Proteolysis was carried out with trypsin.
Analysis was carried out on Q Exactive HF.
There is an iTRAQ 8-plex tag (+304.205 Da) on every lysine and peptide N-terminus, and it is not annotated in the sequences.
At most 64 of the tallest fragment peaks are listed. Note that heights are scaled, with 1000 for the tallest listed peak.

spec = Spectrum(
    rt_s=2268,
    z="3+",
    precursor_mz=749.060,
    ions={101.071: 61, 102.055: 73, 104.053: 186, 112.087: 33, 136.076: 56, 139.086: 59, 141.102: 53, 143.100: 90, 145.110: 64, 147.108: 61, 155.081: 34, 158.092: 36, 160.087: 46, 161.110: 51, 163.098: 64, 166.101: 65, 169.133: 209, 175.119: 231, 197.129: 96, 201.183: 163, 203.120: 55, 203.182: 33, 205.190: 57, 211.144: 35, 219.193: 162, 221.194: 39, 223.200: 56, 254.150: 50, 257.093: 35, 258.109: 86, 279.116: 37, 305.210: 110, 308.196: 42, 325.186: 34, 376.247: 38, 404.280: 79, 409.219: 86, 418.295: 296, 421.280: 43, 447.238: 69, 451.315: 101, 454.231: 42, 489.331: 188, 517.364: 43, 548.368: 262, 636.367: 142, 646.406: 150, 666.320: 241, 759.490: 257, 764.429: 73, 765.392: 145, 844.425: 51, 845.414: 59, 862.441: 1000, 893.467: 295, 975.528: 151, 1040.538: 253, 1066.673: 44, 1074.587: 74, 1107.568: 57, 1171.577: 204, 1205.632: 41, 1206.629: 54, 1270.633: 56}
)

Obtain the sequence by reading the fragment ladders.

Since the precursor at m/z 749.060 has charge 3+, its neutral mass is 2244.158 Da.

Take water plus a proton (19.018) as the start and read the y series from the C-terminus:
y1 175.119: +156.101 = R
y3 409.219: +234.100 = a gap that could be A + Y, or F + S, or H + P
y 666.320: +257.101 = a gap that could be A + W, or E + Q
y 765.392: +99.072 = V
y 862.441: +97.049 = P
y 975.528: +113.087 = L/I
y 1074.587: +99.059 = V
y 1205.632: +131.045 = M
Delta (MH+ - last y): 1039.53 = an open gap

Series: b; read from: N-terminus; start: a proton (1.007):
b1 418.295: +417.288 = L/I with the terminal +304.21
b2 489.331: +71.036 = A
b3 636.367: +147.036 = M(+15.99)
b4 764.429: +128.062 = Q
b5 893.467: +129.038 = E
b6 1040.538: +147.071 = F
b7 1171.577: +131.039 = M
b8 1270.633: +99.056 = V

These singly charged ions give only part of the sequence: LAM(+15.99)QEFMVLPV[257.101][234.100]R. I and L are not distinguished.

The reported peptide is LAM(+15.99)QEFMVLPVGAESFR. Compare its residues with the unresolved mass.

Gap 257.101 -> GAE (257.101)
Gap 234.100 -> SF (234.100)
Total: 2244.159 Da calculated, 2244.158 Da from the precursor.

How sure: 0.99
Peak assignments: y8 = 862.441, b1 = 418.295, b5 = 893.467, b6 = 1040.538, y6 = 666.320, y1 = 175.119, int PV-CO = 169.133, b7 = 1171.577, b2 = 489.331, immonium M = 104.053, y9 = 975.528, y7 = 765.392, b3 = 636.367, whole tag = 305.210, int PV = 197.129, int QE = 258.109, y3 = 409.219, y10 = 1074.587, b4 = 764.429, immonium E = 102.055, immonium Q = 101.071, y8-NH3 = 845.414, b8 = 1270.633, y11 isotope = 1206.629, y8-H2O = 844.425, int PVG = 254.150, int PVGAE = 454.231, y11 = 1205.632, int FM = 279.116, y1-NH3 = 158.092, int LP = 211.144, int PVGA = 325.186, immonium R-NH3 = 112.087